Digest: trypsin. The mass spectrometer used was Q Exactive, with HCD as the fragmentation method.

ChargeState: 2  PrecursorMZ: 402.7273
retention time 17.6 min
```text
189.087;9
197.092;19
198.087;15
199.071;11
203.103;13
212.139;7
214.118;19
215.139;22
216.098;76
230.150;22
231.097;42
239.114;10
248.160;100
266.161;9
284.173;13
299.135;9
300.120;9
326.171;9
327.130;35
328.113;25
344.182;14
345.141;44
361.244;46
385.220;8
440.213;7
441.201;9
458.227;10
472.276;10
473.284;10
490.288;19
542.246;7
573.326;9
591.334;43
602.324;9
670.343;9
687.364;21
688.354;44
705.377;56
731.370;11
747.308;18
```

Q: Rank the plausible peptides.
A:
- VNTEITK (confident)

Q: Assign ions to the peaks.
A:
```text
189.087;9 n/a
197.092;19 b2-NH3+
198.087;15 internal NT-H2O
199.071;11 n/a
203.103;13 internal TE-CO
212.139;7 n/a
214.118;19 b2+
215.139;22 internal IT
216.098;76 internal NT
230.150;22 y2-H2O+
231.097;42 internal TE
239.114;10 n/a
248.160;100 y2+
266.161;9 n/a
284.173;13 n/a
299.135;9 n/a
300.120;9 n/a
326.171;9 internal TEI-H2O
327.130;35 internal NTE-H2O
328.113;25 n/a
344.182;14 internal TEI
345.141;44 internal NTE
361.244;46 y3+
385.220;8 n/a
440.213;7 n/a
441.201;9 n/a
458.227;10 internal NTEI
472.276;10 y4-H2O+
473.284;10 n/a
490.288;19 y4+
542.246;7 n/a
573.326;9 y5-H2O+
591.334;43 y5+
602.324;9 n/a
670.343;9 n/a
687.364;21 y6-H2O+
688.354;44 y6-NH3+
705.377;56 y6+
731.370;11 n/a
747.308;18 n/a
```